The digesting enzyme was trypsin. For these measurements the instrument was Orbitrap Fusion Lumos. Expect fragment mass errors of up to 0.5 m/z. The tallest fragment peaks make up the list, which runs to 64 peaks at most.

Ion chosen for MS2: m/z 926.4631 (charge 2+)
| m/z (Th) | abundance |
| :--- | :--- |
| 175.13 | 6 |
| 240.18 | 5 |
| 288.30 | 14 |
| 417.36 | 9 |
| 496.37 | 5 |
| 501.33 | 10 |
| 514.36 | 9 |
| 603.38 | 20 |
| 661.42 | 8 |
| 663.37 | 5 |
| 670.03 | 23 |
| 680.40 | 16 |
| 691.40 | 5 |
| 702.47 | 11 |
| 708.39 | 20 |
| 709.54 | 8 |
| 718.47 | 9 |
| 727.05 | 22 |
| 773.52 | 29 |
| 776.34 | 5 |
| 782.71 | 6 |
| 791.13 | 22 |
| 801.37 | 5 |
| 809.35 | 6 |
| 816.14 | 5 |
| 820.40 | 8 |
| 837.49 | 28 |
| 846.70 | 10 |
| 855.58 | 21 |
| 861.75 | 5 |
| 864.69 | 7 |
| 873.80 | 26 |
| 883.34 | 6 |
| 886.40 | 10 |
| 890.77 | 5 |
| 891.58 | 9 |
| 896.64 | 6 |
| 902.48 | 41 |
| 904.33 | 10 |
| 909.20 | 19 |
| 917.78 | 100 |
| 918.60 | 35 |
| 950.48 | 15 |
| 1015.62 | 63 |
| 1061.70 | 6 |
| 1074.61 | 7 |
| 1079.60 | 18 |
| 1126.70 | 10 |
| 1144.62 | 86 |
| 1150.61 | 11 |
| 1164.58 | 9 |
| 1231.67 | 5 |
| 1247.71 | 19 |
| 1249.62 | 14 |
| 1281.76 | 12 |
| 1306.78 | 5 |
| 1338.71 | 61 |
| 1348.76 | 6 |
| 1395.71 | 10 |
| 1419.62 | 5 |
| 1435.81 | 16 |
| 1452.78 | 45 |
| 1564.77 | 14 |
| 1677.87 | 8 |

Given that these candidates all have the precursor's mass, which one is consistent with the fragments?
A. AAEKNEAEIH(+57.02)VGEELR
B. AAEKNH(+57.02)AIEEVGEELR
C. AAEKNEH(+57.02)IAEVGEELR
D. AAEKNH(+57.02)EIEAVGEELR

D
How many b and y ions does each candidate match? 22 for A, 23 for B, 25 for C and 29 for D.

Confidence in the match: fairly high, 90%
Peak identities: y1 +R at 175.13, y2 +L at 288.30, y3 +E at 417.36, y5 +GE at 603.38, y6 +V at 702.47, y7 +A at 773.52, y8 +E at 902.48, y9 +I at 1015.62, y10 +E at 1144.62, y11 +H(+57.02) at 1338.71, y11++ at 670.03, y12 +N at 1452.78, y12++ at 727.05, y13++ +K at 791.13, y14++ +E at 855.58, b5 at 514.36, b6 +H(+57.02) at 708.39, b7 +E at 837.49, b8 +I at 950.48, b9 +E at 1079.60, b10 +A at 1150.61, b11 +V at 1249.62, b12 +G at 1306.78, b13 +E at 1435.81, b14 +E at 1564.77, b15 +L at 1677.87, y10-H2O at 1126.70, y14-H2O++ at 846.70, b5-H2O at 496.37, b6-NH3 at 691.40, b7-NH3 at 820.40, b9-H2O at 1061.70, b11-H2O at 1231.67, a6 at 680.40, a7 at 809.35, precursor-H2O++ at 917.78, b6 M+1 at 709.54